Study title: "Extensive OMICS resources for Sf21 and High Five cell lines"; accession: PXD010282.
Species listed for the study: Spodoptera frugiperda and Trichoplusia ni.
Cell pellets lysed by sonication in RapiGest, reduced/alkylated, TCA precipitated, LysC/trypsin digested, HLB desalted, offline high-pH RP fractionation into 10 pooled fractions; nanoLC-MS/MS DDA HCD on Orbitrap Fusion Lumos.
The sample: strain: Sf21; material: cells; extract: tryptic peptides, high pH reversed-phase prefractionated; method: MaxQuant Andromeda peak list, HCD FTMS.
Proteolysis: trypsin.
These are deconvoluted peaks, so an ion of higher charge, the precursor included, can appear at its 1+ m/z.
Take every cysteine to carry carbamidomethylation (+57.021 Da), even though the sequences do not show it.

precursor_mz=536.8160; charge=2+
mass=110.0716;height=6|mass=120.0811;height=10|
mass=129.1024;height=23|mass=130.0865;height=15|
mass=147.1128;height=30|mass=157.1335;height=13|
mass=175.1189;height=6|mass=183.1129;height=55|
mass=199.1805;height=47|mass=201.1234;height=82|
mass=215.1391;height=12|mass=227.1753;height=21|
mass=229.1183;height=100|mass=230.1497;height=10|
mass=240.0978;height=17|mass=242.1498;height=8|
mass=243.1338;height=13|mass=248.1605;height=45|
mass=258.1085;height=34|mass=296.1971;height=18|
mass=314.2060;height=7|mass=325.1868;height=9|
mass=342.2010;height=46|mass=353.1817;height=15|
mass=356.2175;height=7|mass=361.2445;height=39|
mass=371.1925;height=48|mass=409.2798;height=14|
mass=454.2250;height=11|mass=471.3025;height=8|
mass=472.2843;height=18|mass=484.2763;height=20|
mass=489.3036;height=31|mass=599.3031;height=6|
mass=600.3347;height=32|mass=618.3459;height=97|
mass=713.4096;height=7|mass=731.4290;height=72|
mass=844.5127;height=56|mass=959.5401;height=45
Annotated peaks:
ion	m/z
y1	147.1128
y2	248.1605
y3	361.2445
y4	489.3036
y5	618.3459
y6	731.4290
y7	844.5127
y8	959.5401
b2	229.1183
b3	342.2010
y1-18	129.1024
y1-17	130.0865
y2-18	230.1497
y5-18	600.3347
a2	201.1234
a3	314.2060
int(LI-28)	199.1805
int(LT)	215.1391
int(LI)	227.1753
int(EQ-18)	240.0978
int(QL)	242.1498
int(IE)	243.1338
int(EQ)	258.1085
int(IEQ-18)	353.1817
int(LIE)	356.2175
int(IEQ)	371.1925
int(LIEQ)	484.2763
Rank 1: LDLIEQLTK - 99%
Modifications: none
Elemental formula: C48H85N11O16
Calculated mass: 1071.6176 Da
Share of listed intensity explained: 84%
Bonds covered: 8 of 8
Measured neutral mass: 1071.617 Da
Order not fixed by the main ion series: none